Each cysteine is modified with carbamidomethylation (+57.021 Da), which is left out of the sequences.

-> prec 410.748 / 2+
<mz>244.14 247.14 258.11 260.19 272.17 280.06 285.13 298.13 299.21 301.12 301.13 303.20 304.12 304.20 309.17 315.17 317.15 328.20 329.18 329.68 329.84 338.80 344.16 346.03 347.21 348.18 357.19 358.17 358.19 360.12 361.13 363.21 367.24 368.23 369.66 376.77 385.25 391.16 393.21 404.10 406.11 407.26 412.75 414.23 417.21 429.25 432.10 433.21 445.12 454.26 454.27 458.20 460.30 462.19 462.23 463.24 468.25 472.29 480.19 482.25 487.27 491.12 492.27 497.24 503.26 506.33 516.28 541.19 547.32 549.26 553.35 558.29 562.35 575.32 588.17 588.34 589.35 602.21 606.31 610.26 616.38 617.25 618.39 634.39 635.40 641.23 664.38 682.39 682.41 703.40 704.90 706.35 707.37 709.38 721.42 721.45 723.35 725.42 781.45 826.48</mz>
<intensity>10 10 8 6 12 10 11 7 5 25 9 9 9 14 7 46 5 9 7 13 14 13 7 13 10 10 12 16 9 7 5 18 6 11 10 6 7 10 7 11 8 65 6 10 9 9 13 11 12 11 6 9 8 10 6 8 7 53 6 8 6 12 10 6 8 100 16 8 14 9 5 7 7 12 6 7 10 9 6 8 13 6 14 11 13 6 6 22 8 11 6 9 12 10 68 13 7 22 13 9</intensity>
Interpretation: VSQVFLK
Estimated confidence: 0.95
Bond coverage: 5 of 6
Precursor neutral mass: 819.481 Da
Interpreted peaks:
260.19  y2
315.17  b3
407.26  y3
414.23  b4
462.23  int SQVF
506.33  y4
634.39  y5
721.42  y6

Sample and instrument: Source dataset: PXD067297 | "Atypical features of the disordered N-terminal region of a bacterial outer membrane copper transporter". Species sampled: Caulobacter vibrioides NA1000. Sample conditions: strain: NA1000; medium: PYE. Enzyme used for proteolysis: trypsin. Instrument of acquisition: timsTOF Pro.